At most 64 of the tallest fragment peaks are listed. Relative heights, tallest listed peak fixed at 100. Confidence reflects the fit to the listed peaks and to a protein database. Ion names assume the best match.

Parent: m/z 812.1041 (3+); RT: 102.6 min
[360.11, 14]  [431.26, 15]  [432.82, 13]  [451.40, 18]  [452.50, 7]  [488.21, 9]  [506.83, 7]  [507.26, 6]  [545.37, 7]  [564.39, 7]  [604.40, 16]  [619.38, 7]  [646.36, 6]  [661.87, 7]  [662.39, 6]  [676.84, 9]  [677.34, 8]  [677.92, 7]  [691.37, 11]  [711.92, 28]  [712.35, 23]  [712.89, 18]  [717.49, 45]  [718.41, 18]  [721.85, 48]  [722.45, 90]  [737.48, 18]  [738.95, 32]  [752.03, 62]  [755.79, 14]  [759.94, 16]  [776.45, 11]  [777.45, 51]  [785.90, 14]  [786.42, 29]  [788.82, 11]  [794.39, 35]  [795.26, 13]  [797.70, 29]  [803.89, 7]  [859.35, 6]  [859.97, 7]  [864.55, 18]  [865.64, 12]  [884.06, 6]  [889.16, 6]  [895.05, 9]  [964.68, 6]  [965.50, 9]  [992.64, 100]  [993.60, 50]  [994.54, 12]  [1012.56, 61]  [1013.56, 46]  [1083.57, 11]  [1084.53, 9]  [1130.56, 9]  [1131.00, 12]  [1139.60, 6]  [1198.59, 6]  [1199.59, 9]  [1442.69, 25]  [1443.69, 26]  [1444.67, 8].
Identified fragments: 488.21 (y4) | 1012.56 (y8) | 506.83 (y8(2+)) | 1083.57 (y9 +A) | 1198.59 (y10 +D) | 1442.69 (y12 +PF) | 721.85 (y12(2+)) | 785.90 (y13(2+) +Q) | 859.35 (y14(2+) +F) | 965.50 (y16(2+) +VL) | 604.40 (b3 +[TMTpro]-VTV) | 717.49 (b4 +L) | 864.55 (b5 +F) | 432.82 (b5(2+)) | 992.64 (b6 +Q) | 545.37 (b7(2+) +P) | 676.84 (b9(2+) +FD) | 711.92 (b10(2+) +A) | 1131.00 (b17(2+)) | 964.68 (a6) | 718.41 (b4 isotope) | 865.64 (b5 isotope) | 993.60 (b6 isotope) | 1013.56 (y8 isotope) | 1084.53 (y9 isotope) | 1443.69 (y12 isotope)
Best hit: [TMTpro]-VTVLFQPFDAPYTYAEIR (0.99)
Mods: a TMTpro tag on the N-terminus | Elemental formula: C110[13C]7H173N23[15N]2O31 | Error: -0.0 ppm | Matched intensity: 48% | Bond coverage: 11 of 17 | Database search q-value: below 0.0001 | Protein match: Putative oxidoreductase (KY5_3731c, A0A291QAM4) | Position in protein: 64-81 | Precursor neutral mass: 2433.290 Da | Order taken from the database: V1-T2, P11-Y14, A15-I17

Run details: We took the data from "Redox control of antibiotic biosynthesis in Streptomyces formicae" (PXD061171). Sample origin: Streptomyces formicae. Sample details: material: whole-cell biomass; medium: SFM agar; time: 5 days growth. The peptides come from proteins digested with trypsin. Instrument = Orbitrap Eclipse; fragmentation = CID. Expect fragment mass errors of up to 0.5 m/z.